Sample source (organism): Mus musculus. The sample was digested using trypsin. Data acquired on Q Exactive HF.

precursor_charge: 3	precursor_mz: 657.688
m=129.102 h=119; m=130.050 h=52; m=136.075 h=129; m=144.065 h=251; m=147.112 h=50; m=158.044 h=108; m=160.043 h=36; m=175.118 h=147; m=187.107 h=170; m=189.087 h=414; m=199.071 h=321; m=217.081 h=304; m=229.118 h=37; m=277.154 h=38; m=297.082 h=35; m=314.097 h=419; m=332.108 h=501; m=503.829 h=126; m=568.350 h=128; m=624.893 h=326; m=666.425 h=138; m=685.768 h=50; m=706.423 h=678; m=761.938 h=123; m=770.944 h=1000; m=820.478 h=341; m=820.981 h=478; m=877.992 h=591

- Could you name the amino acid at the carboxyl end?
  Residue: arginine (R).

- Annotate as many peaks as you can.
  175.12 = y1 +R, 666.43 = y6, 503.83 = y9^2 +IAR, 568.35 = y10^2 +E, 624.89 = y11^2 +L, 706.42 = y12^2 +Y, 770.94 = y13^2 +E, 820.48 = y14^2 +V, 877.99 = y15^2 +D, 217.08 = b2 +DT, 332.11 = b3 +D, 761.94 = y13-18^2, 199.07 = b2-18, 314.10 = b3-18, 189.09 = a2, 229.12 = VE internal, 277.15 = YL internal, 136.08 = immonium Y, 820.98 = y14^2 M+1

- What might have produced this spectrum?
  DTDVEYLEIARPPLALR
Assignment confidence: 99%

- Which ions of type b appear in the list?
  b2 and b3.

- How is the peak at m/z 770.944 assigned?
  m/z 770.944 is identified as y13^2, representing the last 13 residues (EYLEIARPPLALR), charge 2+.